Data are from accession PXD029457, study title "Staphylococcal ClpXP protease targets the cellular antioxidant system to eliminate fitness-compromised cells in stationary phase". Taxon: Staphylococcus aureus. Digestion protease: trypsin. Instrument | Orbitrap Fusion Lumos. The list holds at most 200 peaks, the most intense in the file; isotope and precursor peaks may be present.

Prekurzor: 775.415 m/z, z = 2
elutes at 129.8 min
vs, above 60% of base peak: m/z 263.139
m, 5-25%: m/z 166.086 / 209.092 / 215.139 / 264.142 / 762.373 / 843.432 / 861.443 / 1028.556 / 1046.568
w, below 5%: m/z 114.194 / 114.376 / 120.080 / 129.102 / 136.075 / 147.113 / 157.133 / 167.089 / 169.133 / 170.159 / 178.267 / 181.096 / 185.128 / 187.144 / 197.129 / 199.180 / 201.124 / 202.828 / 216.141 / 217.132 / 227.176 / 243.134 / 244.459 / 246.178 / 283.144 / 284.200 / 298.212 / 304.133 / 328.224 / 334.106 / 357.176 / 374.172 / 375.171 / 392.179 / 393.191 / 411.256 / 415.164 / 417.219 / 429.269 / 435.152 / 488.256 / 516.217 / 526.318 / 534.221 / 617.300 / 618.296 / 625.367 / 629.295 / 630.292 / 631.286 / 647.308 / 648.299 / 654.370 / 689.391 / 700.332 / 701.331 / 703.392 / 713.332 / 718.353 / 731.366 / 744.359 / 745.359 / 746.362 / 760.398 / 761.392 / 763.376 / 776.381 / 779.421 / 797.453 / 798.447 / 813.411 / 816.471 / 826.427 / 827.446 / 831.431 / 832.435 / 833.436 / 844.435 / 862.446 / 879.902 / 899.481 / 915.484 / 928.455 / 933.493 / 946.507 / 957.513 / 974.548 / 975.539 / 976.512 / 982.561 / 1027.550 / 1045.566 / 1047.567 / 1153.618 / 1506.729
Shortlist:
#1 TLLTEGM(ox)VLAIEPF | very strong
Calculated mass: 1548.8109 Da | From protein: Methionine aminopeptidase (map, P0A078) | Location: 191-204 | Order taken from the database: T1-L2, E5-M7, L9-A10
Peak labels:
| m/z | ion |
|---|---|
| 166.086 | y1+ +F |
| 263.139 | y2+ +P |
| 392.179 | y3+ +E |
| 689.391 | y6+ +LAI |
| 215.139 | b2+ +TL |
| 328.224 | b3+ +L |
| 429.269 | b4+ +T |
| 762.373 | b7+ +EGM(ox) |
| 861.443 | b8+ +V |
| 1045.566 | b10+ +LA |
| 374.172 | y3-H2O+ |
| 197.129 | b2-H2O+ |
| 411.256 | b4-H2O+ |
| 744.359 | b7-H2O+ |
| 843.432 | b8-H2O+ |
| 1027.550 | b10-H2O+ |
| 187.144 | a2+ |
| 157.133 | internal-LA-CO |
| 185.128 | internal-LA |
| 199.180 | internal-LL-CO |
| 227.176 | internal-LL |
| 243.134 | internal-IE |
| 284.200 | internal-VLA |
| 298.212 | internal-LAI |
| 304.133 | internal-GM(ox)V |
| 334.106 | internal-EGM(ox) |
| 417.219 | internal-GM(ox)VL |
| 435.152 | internal-TEGM(ox) |
| 120.080 | immonium F |
| 167.089 | y1+ 13C |
| 216.141 | b2+ 13C |
| 264.142 | y2+ 13C |
| 745.359 | b7-H2O+ 13C |
| 746.362 | b7-H2O+ 13C2 |
| 763.376 | b7+ 13C |
| 844.435 | b8-H2O+ 13C |
| 862.446 | b8+ 13C |